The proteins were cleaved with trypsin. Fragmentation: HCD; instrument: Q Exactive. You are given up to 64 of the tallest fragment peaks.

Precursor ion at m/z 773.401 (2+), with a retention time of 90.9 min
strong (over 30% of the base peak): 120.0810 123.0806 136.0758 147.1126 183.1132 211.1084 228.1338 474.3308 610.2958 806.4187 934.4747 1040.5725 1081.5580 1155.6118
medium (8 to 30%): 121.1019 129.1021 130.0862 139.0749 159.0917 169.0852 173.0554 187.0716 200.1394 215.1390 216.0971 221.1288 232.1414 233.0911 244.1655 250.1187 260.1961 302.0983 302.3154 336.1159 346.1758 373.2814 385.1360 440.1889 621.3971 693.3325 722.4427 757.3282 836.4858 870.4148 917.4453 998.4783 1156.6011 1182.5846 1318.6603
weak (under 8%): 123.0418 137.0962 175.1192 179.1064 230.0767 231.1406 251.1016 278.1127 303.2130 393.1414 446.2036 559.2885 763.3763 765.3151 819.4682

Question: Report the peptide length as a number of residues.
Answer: Length: 13 residues.

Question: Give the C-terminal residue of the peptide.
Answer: Lysine (K).

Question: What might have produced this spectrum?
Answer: LNYDGFNTFTILK (99%)

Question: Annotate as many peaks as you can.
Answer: {"120.0810": "imm F", "129.1021": "y1-H2O", "130.0862": "y1-NH3", "136.0758": "imm Y", "147.1126": "y1", "173.0554": "int(DG)", "200.1394": "a2", "211.1084": "b2-NH3", "215.1390": "int(TI)", "216.0971": "int(NT)", "228.1338": "b2", "250.1187": "int(NY-CO)", "260.1961": "y2", "278.1127": "int(NY)", "336.1159": "int(YDG)", "373.2814": "y3", "393.1414": "int(NYD)", "474.3308": "y4", "621.3971": "y5", "722.4427": "y6", "819.4682": "y7-NH3", "836.4858": "y7", "1040.5725": "y9", "1155.6118": "y10", "1318.6603": "y11"}

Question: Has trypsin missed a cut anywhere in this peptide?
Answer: Zero.